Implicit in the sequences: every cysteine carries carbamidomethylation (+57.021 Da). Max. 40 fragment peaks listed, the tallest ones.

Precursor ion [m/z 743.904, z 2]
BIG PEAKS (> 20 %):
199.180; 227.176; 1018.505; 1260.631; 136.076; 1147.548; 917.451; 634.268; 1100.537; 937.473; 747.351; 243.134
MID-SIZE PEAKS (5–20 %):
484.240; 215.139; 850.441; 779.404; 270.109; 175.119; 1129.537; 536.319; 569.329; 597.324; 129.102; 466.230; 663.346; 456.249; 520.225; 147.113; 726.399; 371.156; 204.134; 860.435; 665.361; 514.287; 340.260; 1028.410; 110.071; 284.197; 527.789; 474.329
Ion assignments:
* 147.11 = y1 +K
* 520.23 = y4 +EDE
* 634.27 = y5 +N
* 747.35 = y6 +L
* 860.44 = y7 +L
* 917.45 = y8 +G
* 1018.51 = y9 +T
* 1147.55 = y10 +E
* 1260.63 = y11 +I
* 227.18 = b2 +II
* 340.26 = b3 +I
* 129.10 = y1-H2O
* 1129.54 = y10-H2O
* 199.18 = a2
* 215.14 = IE-CO internal
* 243.13 = IE internal
* 284.20 = GLL internal
Best match: IIIETGLLNEDEK [almost certain, 99%]
Modifications: none | Formula: C65H111N15O24 | Monoisotopic mass: 1485.7926 Da | Taxon: Dehalobacter restrictus | Residues the ladder does not order: E10-E12

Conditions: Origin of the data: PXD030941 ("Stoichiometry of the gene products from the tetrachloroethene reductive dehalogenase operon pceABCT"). Sampled organism(s): Dehalobacter restrictus. Enzymatic digestion was performed using trypsin. The instrument in this experiment was Orbitrap Exploris 480; ions were fragmented by HCD.